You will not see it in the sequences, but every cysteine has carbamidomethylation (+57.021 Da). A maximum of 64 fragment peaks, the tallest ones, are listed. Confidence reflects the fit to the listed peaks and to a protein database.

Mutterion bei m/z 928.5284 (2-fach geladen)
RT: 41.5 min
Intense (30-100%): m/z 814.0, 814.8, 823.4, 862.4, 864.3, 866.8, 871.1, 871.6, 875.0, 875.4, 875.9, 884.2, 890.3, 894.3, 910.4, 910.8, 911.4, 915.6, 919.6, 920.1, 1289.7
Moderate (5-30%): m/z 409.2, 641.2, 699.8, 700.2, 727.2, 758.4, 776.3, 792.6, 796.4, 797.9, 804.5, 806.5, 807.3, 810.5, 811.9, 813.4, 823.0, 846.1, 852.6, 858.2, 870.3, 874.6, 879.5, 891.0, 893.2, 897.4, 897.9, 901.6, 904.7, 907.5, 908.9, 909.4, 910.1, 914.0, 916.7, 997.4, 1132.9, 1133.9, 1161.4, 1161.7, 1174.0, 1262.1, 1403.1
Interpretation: VKLLIQNQDEMLKAGR
Probability correct: 50%
Alternatives: VKLLIQNQDEMIKAGR, probability 50%
Precursor neutral mass: 1855.042 Da
Interpreted peaks for the first candidate:
mz,ion
814.8,y14(2+)
1289.7,y11
758.4,y13(2+)
1161.7,y10
804.5,y7
792.6,b7-NH3

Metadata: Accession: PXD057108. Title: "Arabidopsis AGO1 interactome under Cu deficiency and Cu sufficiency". Sample: Arabidopsis thaliana. The study searches for proteins interacting with ARGONAUTE 1 (AGO1) in Arabidopsis seedlings grown under copper deficiency or copper sufficiency. Twin-Strep-tagged AGO1 complexes from independent transgenic lines were affinity purified and identified by tandem MS, with a TST-GFP line as a control for nonspecific binding. The peptides come from proteins digested with trypsin. Instrument: Orbitrap Fusion (fragmentation by CID). Fragment m/z values are accurate only to about 0.5.